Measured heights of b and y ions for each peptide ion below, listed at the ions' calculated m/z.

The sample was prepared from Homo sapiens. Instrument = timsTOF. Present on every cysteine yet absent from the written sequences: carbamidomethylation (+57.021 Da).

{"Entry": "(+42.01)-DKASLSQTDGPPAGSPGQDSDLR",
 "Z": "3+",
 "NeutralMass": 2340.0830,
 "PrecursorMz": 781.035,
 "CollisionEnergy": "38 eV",
 "ions": {"516.241": [29, "y10++"], "523.243": [100, "b10++"], "600.286": [43, "y12++"], "648.813": [35, "y13++"], "684.326": [57, "b14++"], "772.384": [14, "b7"], "776.368": [86, "b16++"], "804.879": [5, "b17++"], "873.431": [16, "b8"], "949.448": [56, "y19++"], "988.458": [43, "b9"], "1028.483": [26, "y21++"], "1031.475": [28, "y10"], "1102.512": [22, "y11"], "1199.565": [22, "y12"], "1296.618": [34, "y13"]}}

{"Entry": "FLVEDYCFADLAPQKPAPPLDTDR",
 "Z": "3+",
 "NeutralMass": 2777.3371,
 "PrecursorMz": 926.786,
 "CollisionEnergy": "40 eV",
 "ions": {"261.160": [62, "b2"], "360.228": [90, "b3"], "489.271": [46, "b4"], "667.857": [100, "y12++"], "703.375": [82, "y13++"], "813.410": [74, "y7"], "852.949": [53, "y16++"], "884.447": [64, "y8"], "926.484": [66, "y17++"], "927.392": [28, "b7"], "981.500": [29, "y9"], "1006.499": [67, "y18++"], "1088.031": [89, "y19++"], "1210.065": [49, "y21++"], "1259.600": [25, "y22++"]}}

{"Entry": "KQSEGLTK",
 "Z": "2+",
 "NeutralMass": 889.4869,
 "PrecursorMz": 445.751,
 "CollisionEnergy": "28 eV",
 "ions": {"248.160": [27, "y2"], "344.193": [13, "b3"], "418.266": [31, "y4"], "530.257": [24, "b5"], "547.309": [17, "y5"], "634.341": [95, "y6"], "643.341": [25, "b6"], "744.389": [65, "b7"], "762.399": [100, "y7"]}}